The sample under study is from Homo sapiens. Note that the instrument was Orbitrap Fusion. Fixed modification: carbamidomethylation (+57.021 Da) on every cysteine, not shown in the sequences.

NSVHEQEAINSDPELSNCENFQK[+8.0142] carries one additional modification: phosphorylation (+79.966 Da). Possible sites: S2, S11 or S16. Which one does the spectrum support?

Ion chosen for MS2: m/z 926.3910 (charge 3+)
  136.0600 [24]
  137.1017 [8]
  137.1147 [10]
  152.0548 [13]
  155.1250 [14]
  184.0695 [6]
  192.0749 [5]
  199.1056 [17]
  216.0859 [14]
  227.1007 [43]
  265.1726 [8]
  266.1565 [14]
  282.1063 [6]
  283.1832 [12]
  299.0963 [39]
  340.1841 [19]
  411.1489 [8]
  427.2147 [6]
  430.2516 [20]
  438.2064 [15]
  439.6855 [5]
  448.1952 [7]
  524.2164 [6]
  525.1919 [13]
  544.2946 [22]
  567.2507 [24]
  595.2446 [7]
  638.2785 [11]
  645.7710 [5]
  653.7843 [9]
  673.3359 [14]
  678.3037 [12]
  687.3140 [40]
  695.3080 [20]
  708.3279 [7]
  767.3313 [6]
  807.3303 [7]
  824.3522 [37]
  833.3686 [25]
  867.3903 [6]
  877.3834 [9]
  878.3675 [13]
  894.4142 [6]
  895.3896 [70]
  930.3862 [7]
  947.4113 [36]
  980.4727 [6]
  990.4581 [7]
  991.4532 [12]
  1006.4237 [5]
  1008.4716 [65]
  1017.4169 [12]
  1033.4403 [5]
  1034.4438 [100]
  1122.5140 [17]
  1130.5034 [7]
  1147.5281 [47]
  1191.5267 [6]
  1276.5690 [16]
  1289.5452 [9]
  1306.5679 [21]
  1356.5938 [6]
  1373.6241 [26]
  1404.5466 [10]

The site turns out to be S11: NSVHEQEAINS[+79.9663]DPELSNCENFQK[+8.0142]. What is seen for y11²⁺ at 687.3140, y8 at 1034.4438 and y9 at 1147.5281 fits S11 and does not fit S16. Modification at S11 explains b7 at 824.3522, b8 at 895.3896 and b9 at 1008.4716; modification at S2 does not.

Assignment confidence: high
Matched peaks: y1 = 155.1250, y2 = 283.1832, y3 = 430.2516, y4 = 544.2946, y5 = 673.3359, y6 = 833.3686, y7 = 947.4113, y8 = 1034.4438, y9 = 1147.5281, y10 = 1276.5690, y11 = 1373.6241, y11²⁺ = 687.3140, b4 = 438.2064, b5 = 567.2507, b6 = 695.3080, b7 = 824.3522, b8 = 895.3896, b8²⁺ = 448.1952, b9 = 1008.4716, b10 = 1122.5140, b12 = 1404.5466, y1-H2O = 137.1147, y2-H2O = 265.1726, y2-NH3 = 266.1565, y7-NH3 = 930.3862, y8-NH3 = 1017.4169, y9-NH3 = 1130.5034, y11-NH3 = 1356.5938, b2-H2O = 184.0695, b7-NH3 = 807.3303, b8-H2O = 877.3834, b8-NH3 = 878.3675, b8-NH3²⁺ = 439.6855, b9-H2O = 990.4581, b9-NH3 = 991.4532, b11-H3PO4 = 1191.5267, b12-H3PO4 = 1306.5679, b12-H3PO4²⁺ = 653.7843, a8 = 867.3903, a9 = 980.4727, internal-PE-CO = 199.1056, internal-PE = 227.1007, internal-PEL = 340.1841, internal-PELS = 427.2147, internal-HEQE = 524.2164